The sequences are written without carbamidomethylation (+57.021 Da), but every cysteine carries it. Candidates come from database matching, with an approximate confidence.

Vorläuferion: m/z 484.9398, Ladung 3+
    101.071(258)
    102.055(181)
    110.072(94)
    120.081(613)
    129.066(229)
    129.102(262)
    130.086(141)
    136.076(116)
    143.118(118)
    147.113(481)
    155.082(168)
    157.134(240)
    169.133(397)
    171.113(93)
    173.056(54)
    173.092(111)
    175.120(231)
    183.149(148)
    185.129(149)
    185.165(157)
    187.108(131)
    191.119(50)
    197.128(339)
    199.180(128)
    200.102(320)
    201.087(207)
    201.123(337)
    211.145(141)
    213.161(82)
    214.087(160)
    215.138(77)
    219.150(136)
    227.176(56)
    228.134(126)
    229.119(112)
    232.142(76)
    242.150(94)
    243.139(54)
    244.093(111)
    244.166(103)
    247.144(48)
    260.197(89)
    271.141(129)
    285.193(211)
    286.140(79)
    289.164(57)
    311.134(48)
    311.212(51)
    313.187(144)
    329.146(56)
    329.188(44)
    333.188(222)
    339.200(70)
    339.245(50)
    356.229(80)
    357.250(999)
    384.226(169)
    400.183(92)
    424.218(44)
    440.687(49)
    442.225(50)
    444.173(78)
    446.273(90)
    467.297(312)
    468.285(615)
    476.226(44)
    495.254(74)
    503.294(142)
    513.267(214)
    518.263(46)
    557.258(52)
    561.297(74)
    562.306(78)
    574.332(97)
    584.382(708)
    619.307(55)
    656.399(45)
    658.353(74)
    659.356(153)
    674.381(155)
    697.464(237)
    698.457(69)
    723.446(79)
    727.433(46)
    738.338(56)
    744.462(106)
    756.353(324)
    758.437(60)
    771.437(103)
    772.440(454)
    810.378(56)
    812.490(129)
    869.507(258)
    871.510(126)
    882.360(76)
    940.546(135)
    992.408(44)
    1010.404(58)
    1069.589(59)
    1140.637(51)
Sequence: AGAIAEAGDIVQPLK
Probability correct: 50%
Runners-up: AGALAEAGDIVQPLK, 50%
Leucine and isoleucine cannot be told apart here.
Observed mass: 1451.798 Da
Peak labels for the leading candidate: 147.11 (y1); 260.20 (y2); 357.25 (y3); 584.38 (y5); 697.46 (y6); 812.49 (y7); 869.51 (y8); 940.55 (y9); 1069.59 (y10); 1140.64 (y11); 129.07 (b2); 200.10 (b3); 313.19 (b4); 384.23 (b5); 513.27 (b6); 756.35 (b9); 129.10 (y1-H2O); 130.09 (y1-NH3); 467.30 (y4-H2O); 468.29 (y4-NH3); 562.31 (y11-NH3^2+); 495.25 (b6-H2O); 738.34 (b9-H2O); 101.07 (a2); 285.19 (a4); 356.23 (a5); 242.15 (GAI internal); 244.09 (AGD internal); 286.14 (GDI internal); 329.15 (AEAG internal); 102.06 (E immonium)

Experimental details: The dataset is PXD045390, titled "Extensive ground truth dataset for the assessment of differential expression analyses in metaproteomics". Digestion of the proteins employed trypsin. MS/MS on Orbitrap Exploris 480, fragmentation by HCD.